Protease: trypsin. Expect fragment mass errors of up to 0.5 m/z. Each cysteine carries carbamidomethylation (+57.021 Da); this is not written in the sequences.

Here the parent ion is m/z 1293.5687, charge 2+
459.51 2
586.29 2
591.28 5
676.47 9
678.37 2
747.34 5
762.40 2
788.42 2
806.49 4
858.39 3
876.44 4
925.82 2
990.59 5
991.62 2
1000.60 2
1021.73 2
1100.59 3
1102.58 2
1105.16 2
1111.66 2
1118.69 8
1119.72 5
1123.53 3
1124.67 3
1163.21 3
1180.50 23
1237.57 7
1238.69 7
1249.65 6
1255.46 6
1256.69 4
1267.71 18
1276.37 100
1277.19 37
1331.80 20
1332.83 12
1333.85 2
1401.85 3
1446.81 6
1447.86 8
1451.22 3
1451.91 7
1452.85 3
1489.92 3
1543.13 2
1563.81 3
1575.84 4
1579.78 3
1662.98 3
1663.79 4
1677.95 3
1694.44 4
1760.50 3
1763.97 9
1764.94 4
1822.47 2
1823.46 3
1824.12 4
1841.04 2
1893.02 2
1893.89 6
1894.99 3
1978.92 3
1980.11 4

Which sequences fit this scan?
QVHNESQTSEDNVQNEAGTIDDR
Assignment confidence: very strong

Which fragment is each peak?
- y(6), 676.47
- y(8), 876.44
- y(9), 990.59
- y(10), 1118.69
- y(12), 1331.80
- y(13), 1446.81
- y(14), 1575.84
- y(14)++, 788.42
- y(15), 1662.98
- y(16), 1763.97
- y(18), 1978.92
- y(20)++, 1111.66
- y(21)++, 1180.50
- y(10)-H2O, 1100.59
- b(5)-NH3, 591.28
- b(6)-NH3, 678.37
- b(7)-NH3, 806.49
- b(10)-NH3, 1123.53
- b(11)-H2O, 1237.57
- b(11)-NH3, 1238.69
- b(14)-NH3, 1579.78
- b(17)-H2O, 1893.02
- b(17)-NH3, 1893.89
- y(9) iso1, 991.62
- y(10) iso1, 1119.72
- b(10)-NH3 iso1, 1124.67
- y(12) iso1, 1332.83
- y(15) iso1, 1663.79
- y(16) iso1, 1764.94
- b(17)-NH3 iso1, 1894.99
- y(18) iso1, 1980.11

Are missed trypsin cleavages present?
The peptide contains none.

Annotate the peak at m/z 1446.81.
The peak at m/z 1446.81 is assigned to y(13), which represents the last 13 residues (DNVQNEAGTIDDR), charge 1+.

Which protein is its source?
Elastin-binding protein EbpS (ebpS, A6QH29), residues 69 to 91.

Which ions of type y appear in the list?
y6, y8, y9, y10, y12, y13, y14, y15, y16, y18, y20 and y21.